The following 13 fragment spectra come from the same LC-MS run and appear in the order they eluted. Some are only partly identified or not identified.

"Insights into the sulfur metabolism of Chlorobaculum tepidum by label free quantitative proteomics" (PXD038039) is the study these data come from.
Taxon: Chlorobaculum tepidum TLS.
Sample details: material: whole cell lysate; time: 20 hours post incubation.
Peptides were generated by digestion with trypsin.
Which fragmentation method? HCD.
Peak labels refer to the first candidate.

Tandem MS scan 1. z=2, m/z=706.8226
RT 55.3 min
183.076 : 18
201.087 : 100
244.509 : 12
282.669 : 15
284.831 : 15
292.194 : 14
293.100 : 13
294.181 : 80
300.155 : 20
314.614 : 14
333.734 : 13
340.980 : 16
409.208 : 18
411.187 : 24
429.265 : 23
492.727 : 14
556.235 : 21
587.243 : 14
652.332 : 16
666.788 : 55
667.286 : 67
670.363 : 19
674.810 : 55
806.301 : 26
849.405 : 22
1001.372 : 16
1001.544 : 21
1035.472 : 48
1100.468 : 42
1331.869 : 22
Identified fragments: 294.181 (y(2) +FK), 409.208 (y(3) +D), 652.332 (y(5) +DK), 492.727 (y(8)^2+ +AM[Oxidation]N), 201.087 (b(2) +EA), 849.405 (y(7)-CH4SO), 1035.472 (y(9)-CH4SO), 183.076 (b(2)-H2O), 411.187 (b(4)-H2O), 300.155 (internal-AID)
Top candidate: EAIDAM[Oxidation]NDKDFK - 0.90
Neutral mass: 1411.631 Da

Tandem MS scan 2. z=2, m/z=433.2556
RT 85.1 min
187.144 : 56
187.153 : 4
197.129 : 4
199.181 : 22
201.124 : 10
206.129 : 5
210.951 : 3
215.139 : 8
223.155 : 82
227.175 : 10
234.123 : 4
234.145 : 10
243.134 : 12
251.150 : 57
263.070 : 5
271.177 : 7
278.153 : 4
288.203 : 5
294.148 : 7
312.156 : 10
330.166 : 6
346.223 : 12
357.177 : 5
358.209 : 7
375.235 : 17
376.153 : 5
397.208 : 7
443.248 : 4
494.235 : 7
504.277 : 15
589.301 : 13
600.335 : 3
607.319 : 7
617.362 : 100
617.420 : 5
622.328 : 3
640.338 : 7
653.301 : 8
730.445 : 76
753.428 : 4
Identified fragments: 234.145 (y(2) +SK), 397.208 (y(3) +Y), 227.175 (b(2) +LL), 199.181 (a(2))
Top candidate: LLEIYSK - 0.90
Neutral mass: 864.497 Da

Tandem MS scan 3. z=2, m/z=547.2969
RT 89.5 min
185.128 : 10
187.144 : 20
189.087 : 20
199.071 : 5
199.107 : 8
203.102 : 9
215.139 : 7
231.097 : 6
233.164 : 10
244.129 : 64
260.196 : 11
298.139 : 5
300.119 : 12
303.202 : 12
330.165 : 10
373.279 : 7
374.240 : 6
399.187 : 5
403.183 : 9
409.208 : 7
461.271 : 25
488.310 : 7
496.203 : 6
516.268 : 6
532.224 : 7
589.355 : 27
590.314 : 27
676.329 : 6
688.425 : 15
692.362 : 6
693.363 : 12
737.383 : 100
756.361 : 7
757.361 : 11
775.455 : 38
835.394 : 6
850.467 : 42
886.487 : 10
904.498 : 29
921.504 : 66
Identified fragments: 303.202 (y(3) +GVK), 374.240 (y(4) +A), 461.271 (y(5) +S), 590.314 (y(6) +E), 737.383 (y(7) +F), 850.467 (y(8) +L), 921.504 (y(9) +A), 244.129 (b(3) +TAA), 185.128 (internal-AL)
Top candidate: TAALFESAGVK - 0.99
Neutral mass: 1092.579 Da
Apparently also in the isolation window: STESVTDIIK [z=2] - 189.087 (b(2)), 260.196 (y(2)), 373.279 (y(3)), 488.310 (y(4)), 589.355 (y(5)), 688.425 (y(6)), 775.455 (y(7)), 904.498 (y(8))

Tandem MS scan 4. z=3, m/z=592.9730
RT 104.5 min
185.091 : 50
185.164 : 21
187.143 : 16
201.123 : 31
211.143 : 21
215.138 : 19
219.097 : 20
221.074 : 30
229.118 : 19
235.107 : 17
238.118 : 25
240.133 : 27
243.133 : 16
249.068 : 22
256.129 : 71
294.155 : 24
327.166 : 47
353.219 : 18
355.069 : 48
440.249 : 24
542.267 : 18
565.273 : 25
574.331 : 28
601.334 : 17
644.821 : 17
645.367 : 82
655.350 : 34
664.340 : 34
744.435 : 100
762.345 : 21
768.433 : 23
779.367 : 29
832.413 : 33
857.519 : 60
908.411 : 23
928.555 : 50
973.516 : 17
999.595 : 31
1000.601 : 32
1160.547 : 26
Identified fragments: 601.334 (y(4)), 1160.547 (y(9)), 644.821 (y(10)^2+ +K), 832.413 (y(13)^2+ +DFL), 229.118 (b(2) +ID), 655.350 (y(5)-NH3), 201.123 (a(2))
Top candidate: IDFLKEETEAYYKK - 0.90
Neutral mass: 1775.897 Da

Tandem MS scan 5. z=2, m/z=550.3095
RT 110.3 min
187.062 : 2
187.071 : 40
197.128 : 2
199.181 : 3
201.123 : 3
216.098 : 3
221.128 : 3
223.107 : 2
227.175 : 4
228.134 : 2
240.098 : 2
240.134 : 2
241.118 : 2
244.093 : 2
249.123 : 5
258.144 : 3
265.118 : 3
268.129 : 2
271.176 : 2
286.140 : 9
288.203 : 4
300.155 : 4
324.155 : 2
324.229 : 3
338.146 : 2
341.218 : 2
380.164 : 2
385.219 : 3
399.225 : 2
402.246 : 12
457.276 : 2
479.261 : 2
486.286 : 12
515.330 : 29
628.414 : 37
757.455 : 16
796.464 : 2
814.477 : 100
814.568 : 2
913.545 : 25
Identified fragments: 288.203 (y(2) +LR), 402.246 (y(3) +N), 515.330 (y(4) +I), 628.414 (y(5) +I), 757.455 (y(6) +E), 814.477 (y(7) +G), 913.545 (y(8) +V), 457.276 (y(8)^2+), 187.071 (b(2) +GE), 286.140 (b(3) +V), 271.176 (y(2)-NH3), 385.219 (y(3)-NH3), 796.464 (y(7)-H2O), 268.129 (b(3)-H2O), 258.144 (a(3)), 199.181 (internal-II-CO), 227.175 (internal-II), 228.134 (internal-IN), 300.155 (internal-GEI), 341.218 (internal-IIN), 399.225 (internal-VGEI)
Top candidate: GEVGEIINLR - 0.99
Neutral mass: 1098.604 Da

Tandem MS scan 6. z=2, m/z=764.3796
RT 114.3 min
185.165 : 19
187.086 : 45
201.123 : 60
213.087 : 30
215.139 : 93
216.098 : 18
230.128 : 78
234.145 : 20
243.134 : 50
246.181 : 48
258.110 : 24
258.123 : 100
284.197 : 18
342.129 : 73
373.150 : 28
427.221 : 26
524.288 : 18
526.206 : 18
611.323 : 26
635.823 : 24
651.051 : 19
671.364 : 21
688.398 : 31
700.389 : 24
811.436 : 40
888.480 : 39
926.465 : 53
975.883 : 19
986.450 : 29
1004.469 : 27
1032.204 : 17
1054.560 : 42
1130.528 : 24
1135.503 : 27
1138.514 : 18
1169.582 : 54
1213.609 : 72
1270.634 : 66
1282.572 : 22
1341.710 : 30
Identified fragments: 246.181 (y(2) +VK), 524.288 (y(4) +MF), 611.323 (y(5) +S), 811.436 (y(7) +TV), 926.465 (y(8) +D), 1054.560 (y(9) +K), 1169.582 (y(10) +D), 1270.634 (y(11) +T), 635.823 (y(11)^2+), 258.123 (b(2) +AW), 1004.469 (b(9)), 1135.503 (b(10) +M), 1282.572 (b(11) +F), 986.450 (b(9)-H2O), 230.128 (a(2)), 201.123 (internal-TV)
Top candidate: AWTDKDTVSMFVK - 0.99
Neutral mass: 1526.745 Da

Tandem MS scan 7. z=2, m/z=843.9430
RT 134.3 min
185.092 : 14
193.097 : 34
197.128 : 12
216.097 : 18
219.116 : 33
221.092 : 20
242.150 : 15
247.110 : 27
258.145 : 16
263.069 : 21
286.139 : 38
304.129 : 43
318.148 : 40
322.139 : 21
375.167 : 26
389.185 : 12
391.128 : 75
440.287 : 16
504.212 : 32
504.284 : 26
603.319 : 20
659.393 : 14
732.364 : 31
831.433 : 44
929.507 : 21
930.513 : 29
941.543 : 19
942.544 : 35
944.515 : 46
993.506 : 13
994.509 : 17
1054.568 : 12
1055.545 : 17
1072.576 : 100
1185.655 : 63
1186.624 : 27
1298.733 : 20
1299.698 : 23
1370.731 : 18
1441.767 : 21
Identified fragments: 941.543 (y(8)), 247.110 (b(2) +M[Oxidation]V), 318.148 (b(3) +A), 389.185 (b(4) +A), 219.116 (a(2))
Top candidate: M[Oxidation]VAALDEPLESNLLR - 0.90
Neutral mass: 1685.871 Da

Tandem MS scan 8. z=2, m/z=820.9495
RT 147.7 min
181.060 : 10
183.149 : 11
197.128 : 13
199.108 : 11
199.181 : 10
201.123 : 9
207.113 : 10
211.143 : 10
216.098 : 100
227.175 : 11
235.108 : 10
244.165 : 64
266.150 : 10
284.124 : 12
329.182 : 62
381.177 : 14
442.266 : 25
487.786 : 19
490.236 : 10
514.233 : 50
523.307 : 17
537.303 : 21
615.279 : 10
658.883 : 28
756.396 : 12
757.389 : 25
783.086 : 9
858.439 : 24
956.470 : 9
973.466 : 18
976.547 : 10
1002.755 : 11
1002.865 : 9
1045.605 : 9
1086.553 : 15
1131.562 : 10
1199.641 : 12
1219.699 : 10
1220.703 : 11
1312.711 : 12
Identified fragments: 244.165 (y(2) +PK), 490.236 (y(4) +MD), 757.389 (y(7) +PGI), 858.439 (y(8) +T), 973.466 (y(9) +D), 1086.553 (y(10) +L), 1199.641 (y(11) +I), 1312.711 (y(12) +I), 216.098 (b(2) +SQ), 329.182 (b(3) +I), 442.266 (b(4) +I), 199.108 (internal-TP), 199.181 (internal-II-CO), 227.175 (internal-II), 514.233 (internal-PGIMD)
Top candidate: SQIIILDTPGIMDPK - 0.99
Neutral mass: 1639.884 Da

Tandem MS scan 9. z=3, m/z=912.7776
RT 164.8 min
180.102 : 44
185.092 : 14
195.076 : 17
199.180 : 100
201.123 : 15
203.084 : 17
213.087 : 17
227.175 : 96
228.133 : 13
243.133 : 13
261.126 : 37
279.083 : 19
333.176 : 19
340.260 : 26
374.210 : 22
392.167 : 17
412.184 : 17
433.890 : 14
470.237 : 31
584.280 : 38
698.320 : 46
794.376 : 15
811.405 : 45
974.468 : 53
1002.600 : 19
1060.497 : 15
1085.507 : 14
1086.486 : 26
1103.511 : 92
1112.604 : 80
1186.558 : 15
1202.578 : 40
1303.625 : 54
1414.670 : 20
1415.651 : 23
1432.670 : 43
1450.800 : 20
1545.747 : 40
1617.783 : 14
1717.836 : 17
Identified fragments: 333.176 (y(3) +GEK), 470.237 (y(4) +H), 584.280 (y(5) +N), 698.320 (y(6) +N), 811.405 (y(7) +L), 974.468 (y(8) +Y), 1103.511 (y(9) +E), 1202.578 (y(10) +V), 1303.625 (y(11) +T), 1432.670 (y(12) +E), 1545.747 (y(13) +L), 1717.836 (y(15) +TA), 227.175 (b(2) +II), 340.260 (b(3) +I), 794.376 (y(7)-NH3), 1085.507 (y(9)-H2O), 1086.486 (y(9)-NH3), 1414.670 (y(12)-H2O), 1415.651 (y(12)-NH3), 199.180 (a(2)), 201.123 (internal-TV), 228.133 (internal-LN), 243.133 (internal-LE), 279.083 (internal-MM[Oxidation]), 392.167 (internal-IMM[Oxidation])
Top candidate: IIIMM[Oxidation]GSGAETALETVEYLNNHGEK - 0.65; alternatively IIIM[Oxidation]MGSGAETALETVEYLNNHGEK - 0.30
These differ only in where the modification sits.
Neutral mass: 2735.311 Da

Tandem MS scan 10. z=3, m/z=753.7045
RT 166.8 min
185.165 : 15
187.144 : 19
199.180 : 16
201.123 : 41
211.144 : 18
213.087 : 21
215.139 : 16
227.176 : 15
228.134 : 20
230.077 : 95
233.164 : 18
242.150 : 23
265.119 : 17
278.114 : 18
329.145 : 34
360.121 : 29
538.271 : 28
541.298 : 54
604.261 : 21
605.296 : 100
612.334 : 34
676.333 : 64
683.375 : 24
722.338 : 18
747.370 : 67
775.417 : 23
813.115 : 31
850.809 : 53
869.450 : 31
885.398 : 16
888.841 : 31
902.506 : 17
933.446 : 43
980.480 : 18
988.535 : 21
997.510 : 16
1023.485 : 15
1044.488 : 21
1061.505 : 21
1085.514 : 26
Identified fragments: 605.296 (y(5)), 676.333 (y(6) +A), 747.370 (y(7) +A), 933.446 (y(8) +W), 1061.505 (y(9) +Q), 201.123 (b(2) +SI), 1085.514 (b(9)), 541.298 (y(5)-CH4SO), 612.334 (y(6)-CH4SO), 683.375 (y(7)-CH4SO), 869.450 (y(8)-CH4SO), 997.510 (y(9)-CH4SO), 1044.488 (y(9)-NH3), 360.121 (internal-PDM[Oxidation])
Top candidate: SIYTETLNYIQWAAPDM[Oxidation]VK - 0.90
Neutral mass: 2258.092 Da

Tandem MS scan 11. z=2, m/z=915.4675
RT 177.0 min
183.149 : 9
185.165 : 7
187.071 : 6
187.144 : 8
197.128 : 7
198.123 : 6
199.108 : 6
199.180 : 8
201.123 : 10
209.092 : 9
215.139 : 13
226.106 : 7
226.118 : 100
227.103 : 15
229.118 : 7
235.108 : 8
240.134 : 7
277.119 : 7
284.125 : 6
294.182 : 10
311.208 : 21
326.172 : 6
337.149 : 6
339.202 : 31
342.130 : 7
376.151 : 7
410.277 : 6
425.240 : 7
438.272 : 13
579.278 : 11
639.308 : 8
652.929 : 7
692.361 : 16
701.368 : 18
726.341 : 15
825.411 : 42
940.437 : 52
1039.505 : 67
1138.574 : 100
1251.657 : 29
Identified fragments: 639.308 (y(5)), 726.341 (y(6) +S), 825.411 (y(7) +V), 940.437 (y(8) +D), 1039.505 (y(9) +V), 1138.574 (y(10) +V), 1251.657 (y(11) +I), 579.278 (b(5)), 692.361 (b(6) +I), 197.128 (a(2)), 326.172 (a(3)), 198.123 (internal-PQ-CO), 199.108 (internal-EP-CO), 209.092 (internal-EP-H2O), 226.118 (internal-PQ), 227.103 (internal-EP), 277.119 (internal-FE), 339.202 (internal-PQI), 438.272 (internal-PQIV)
Top candidate: [Gln->pyro-Glu]-QLEPQIVVDVSSTFER - 0.90
Neutral mass: 1828.920 Da

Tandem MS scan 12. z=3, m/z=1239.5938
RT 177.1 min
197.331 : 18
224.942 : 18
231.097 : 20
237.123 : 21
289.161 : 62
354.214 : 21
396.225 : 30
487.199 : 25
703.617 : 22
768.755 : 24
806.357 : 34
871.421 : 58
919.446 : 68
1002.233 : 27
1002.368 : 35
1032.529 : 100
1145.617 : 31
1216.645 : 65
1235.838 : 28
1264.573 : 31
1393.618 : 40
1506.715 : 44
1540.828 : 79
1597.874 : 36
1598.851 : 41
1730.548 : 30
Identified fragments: 289.161 (y(2) +NR), 806.357 (y(7)), 919.446 (y(8) +I), 1032.529 (y(9) +I), 1145.617 (y(10) +I), 1216.645 (y(11) +A), 1540.828 (y(15)), 1597.874 (y(16) +G), 871.421 (b(9)), 1264.573 (b(12) +TYE), 1393.618 (b(13) +E), 1506.715 (b(14) +I), 231.097 (internal-ET), 396.225 (internal-PGGIA)
Top candidate: RGTGELEGATYEEITYEGYGPGGIAIIIETATDNR - 0.90
Neutral mass: 3715.760 Da

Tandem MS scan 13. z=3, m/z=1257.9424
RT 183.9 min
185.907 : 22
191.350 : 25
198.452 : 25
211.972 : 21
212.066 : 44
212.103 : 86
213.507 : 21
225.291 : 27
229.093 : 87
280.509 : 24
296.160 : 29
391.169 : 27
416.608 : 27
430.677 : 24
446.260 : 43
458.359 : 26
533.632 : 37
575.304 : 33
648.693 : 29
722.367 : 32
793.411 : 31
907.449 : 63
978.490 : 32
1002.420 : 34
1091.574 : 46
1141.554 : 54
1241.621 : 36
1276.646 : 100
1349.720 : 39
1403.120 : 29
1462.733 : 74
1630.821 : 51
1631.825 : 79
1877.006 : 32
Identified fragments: 446.260 (y(4)), 575.304 (y(5) +E), 722.367 (y(6) +F), 793.411 (y(7) +A), 907.449 (y(8) +N), 978.490 (y(9) +A), 1091.574 (y(10) +L), 1276.646 (y(12) +GQ), 1462.733 (y(13) +W), 1630.821 (y(15) +PA), 229.093 (b(2) +NN), 212.066 (b(2)-NH3), 212.103 (internal-NP), 296.160 (internal-PPT), 1631.825 (y(15) isotope)
Top candidate: NNNPPTPEYVSAAQVFSNPNPAWGQLANAFEALDK - 0.90
Neutral mass: 3770.805 Da